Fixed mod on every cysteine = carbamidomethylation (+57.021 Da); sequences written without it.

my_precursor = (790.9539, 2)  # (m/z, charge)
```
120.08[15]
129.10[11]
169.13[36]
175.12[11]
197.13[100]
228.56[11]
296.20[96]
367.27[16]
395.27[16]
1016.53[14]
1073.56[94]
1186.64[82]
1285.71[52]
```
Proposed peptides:
1. VPVVLGSANEVEVIR [0.90]
Formula: C70H121N19O22
Theoretical neutral mass: 1579.8934 Da
Precursor error: -0.1 ppm
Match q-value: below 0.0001
Taxon: Caulobacter vibrioides
Measured neutral mass: 1579.893 Da
Explained peaks:
- y1, 175.12
- y9, 1016.53
- y10, 1073.56
- y11, 1186.64
- y12, 1285.71
- b2, 197.13
- b3, 296.20
- b4, 395.27
- a2, 169.13
- a4, 367.27

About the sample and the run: Species sampled: Caulobacter vibrioides. Experimental condition: strain: NA1000 derivative; material: cells; extract: anti-FLAG co-immunoprecipitation after formaldehyde crosslinking. Cleavage enzyme: trypsin. Mass spectrometer Q Exactive Plus, fragmentation HCD.